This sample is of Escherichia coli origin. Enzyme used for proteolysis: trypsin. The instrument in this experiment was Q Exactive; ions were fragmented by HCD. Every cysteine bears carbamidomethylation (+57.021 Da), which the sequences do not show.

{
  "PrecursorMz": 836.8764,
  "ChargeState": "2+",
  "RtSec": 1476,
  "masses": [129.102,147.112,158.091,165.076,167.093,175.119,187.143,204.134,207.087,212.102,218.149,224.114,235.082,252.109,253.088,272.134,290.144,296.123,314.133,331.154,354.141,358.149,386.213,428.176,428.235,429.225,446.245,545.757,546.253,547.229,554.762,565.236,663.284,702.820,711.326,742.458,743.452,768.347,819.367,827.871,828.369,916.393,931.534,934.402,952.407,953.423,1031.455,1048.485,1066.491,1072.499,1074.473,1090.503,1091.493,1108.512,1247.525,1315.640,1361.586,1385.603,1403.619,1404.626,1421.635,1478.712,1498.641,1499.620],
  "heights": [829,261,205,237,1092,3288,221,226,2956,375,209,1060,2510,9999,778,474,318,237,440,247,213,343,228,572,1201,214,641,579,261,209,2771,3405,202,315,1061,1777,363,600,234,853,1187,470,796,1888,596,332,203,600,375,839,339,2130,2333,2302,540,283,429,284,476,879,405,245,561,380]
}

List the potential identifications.
HNPTDPTWYDRDR
Confidence in the match: firm
Runners-up: nothing close

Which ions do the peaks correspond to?
| m/z | ion |
|---|---|
| 158.09 | y1-NH3 |
| 175.12 | y1 |
| 212.10 | internal NP |
| 224.11 | a2 |
| 235.08 | b2-NH3 |
| 252.11 | b2 |
| 272.13 | y2-H2O |
| 290.14 | y2 |
| 296.12 | internal PTD-H2O |
| 314.13 | internal PTD |
| 331.15 | b3-H2O |
| 428.18 | internal NPTD |
| 428.24 | y3-H2O |
| 446.25 | y3 |
| 545.76 | y8-H2O^2 |
| 546.25 | y8-NH3^2 |
| 547.23 | b5-H2O |
| 554.76 | y8^2 |
| 565.24 | b5 |
| 711.33 | y11^2 |
| 768.35 | y12^2 |
| 827.87 | precursor-H2O^2 |
| 828.37 | precursor-NH3^2 |
| 1090.50 | y8-H2O |
| 1091.49 | y8-NH3 |
| 1108.51 | y8 |
| 1404.63 | y11-NH3 |
| 1421.64 | y11 |
| 1498.64 | b12 |

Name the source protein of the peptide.
Transketolase 2 (tktB, P33570), residues 46 to 58.